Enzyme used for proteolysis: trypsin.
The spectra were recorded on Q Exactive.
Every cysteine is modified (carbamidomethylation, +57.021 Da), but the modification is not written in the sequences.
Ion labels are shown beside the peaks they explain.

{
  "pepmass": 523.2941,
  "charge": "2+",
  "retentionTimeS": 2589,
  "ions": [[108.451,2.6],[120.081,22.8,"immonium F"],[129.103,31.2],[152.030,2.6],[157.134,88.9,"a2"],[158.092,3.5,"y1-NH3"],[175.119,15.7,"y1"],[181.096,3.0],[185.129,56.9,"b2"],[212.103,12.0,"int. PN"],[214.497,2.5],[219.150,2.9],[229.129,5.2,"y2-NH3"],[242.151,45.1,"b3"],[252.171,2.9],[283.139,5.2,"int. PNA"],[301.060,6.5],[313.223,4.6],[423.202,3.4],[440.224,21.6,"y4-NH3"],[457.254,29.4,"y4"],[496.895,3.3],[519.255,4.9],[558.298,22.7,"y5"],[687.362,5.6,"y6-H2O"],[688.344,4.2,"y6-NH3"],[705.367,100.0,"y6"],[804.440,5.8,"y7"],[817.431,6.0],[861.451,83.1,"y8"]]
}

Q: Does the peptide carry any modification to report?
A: No.

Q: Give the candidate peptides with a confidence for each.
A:
  ALGVFTPNAR (0.99)

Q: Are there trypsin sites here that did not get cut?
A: No missed sites.

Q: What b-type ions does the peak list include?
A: b2 and b3.

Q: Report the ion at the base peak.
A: The identity of the m/z 705.367 peak is y6: the last 6 residues (FTPNAR), charge 1+.

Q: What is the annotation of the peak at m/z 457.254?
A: Ion: y4. m/z: 457.254. Corresponds to the last 4 residues (PNAR), charge 1+.